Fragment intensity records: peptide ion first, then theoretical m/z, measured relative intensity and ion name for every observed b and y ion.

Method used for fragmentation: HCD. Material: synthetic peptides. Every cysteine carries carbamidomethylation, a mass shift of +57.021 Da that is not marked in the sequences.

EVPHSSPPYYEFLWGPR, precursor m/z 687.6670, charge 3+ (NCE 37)
mz 175.119; h 19; ann y1
mz 229.118; h 9; ann b2
mz 258.140; h 2; ann y4²⁺
mz 272.172; h 18; ann y2
mz 319.151; h 2; ann b6²⁺
mz 326.171; h 2; ann b3
mz 329.193; h 67; ann y3
mz 367.677; h 10; ann b7²⁺
mz 416.203; h 9; ann b8²⁺
mz 463.230; h 7; ann b4
mz 497.735; h 2; ann b9²⁺
mz 515.273; h 100; ann y4
mz 550.262; h 7; ann b5
mz 579.267; h 2; ann b10²⁺
mz 628.357; h 49; ann y5
mz 637.294; h 20; ann b6
mz 734.347; h 7; ann b7
mz 756.370; h 1; ann y12²⁺
mz 775.425; h 66; ann y6
mz 831.400; h 2; ann b8
mz 895.415; h 1; ann b15²⁺
mz 904.468; h 45; ann y7
mz 966.476; h 4; ann y16²⁺
mz 994.463; h 23; ann b9
mz 1067.531; h 29; ann y8
mz 1157.526; h 5; ann b10
mz 1230.594; h 7; ann y9
mz 1286.569; h 6; ann b11
mz 1327.647; h 4; ann y10
mz 1424.700; h 2; ann y11

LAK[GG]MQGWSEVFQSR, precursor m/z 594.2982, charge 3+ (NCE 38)
mz 175.119; h 22; ann y1
mz 185.128; h 13; ann b2
mz 262.151; h 17; ann y2
mz 390.210; h 22; ann y3
mz 427.266; h 16; ann b3
mz 537.278; h 100; ann y4
mz 558.307; h 6; ann b4
mz 636.346; h 65; ann y5
mz 686.365; h 5; ann b5
mz 743.387; h 7; ann b6
mz 765.389; h 46; ann y6
mz 834.402; h 9; ann y13²⁺
mz 852.421; h 89; ann y7
mz 929.466; h 3; ann b7
mz 1038.500; h 7; ann y8
mz 1095.522; h 16; ann y9
mz 1223.580; h 8; ann y10
mz 1354.621; h 5; ann y11

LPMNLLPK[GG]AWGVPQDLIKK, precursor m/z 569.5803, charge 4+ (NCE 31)
mz 130.102; h 2; ann y3³⁺
mz 147.113; h 10; ann y1
mz 211.144; h 6; ann b2
mz 275.208; h 7; ann y2
mz 388.292; h 5; ann y3
mz 421.261; h 81; ann y7²⁺
mz 456.228; h 34; ann b4
mz 470.795; h 3; ann y8²⁺
mz 499.306; h 4; ann y9²⁺
mz 501.376; h 5; ann y4
mz 531.975; h 18; ann y13³⁺
mz 569.312; h 100; ann b5
mz 569.670; h 4; ann y14³⁺
mz 592.345; h 13; ann y10²⁺
mz 616.403; h 12; ann y5
mz 627.864; h 13; ann y11²⁺
mz 639.855; h 2; ann b10²⁺
mz 668.366; h 5; ann b11²⁺
mz 682.396; h 33; ann b6
mz 710.403; h 3; ann b18³⁺
mz 717.900; h 3; ann b12²⁺
mz 721.410; h 7; ann y18³⁺
mz 744.461; h 6; ann y6
mz 748.933; h 6; ann y12²⁺
mz 797.459; h 80; ann y13²⁺
mz 841.514; h 65; ann y7
mz 854.001; h 4; ann y14²⁺
mz 910.543; h 3; ann y15²⁺
mz 967.565; h 2; ann y16²⁺
mz 997.604; h 9; ann y9
mz 1183.683; h 3; ann y10
mz 1254.720; h 3; ann y11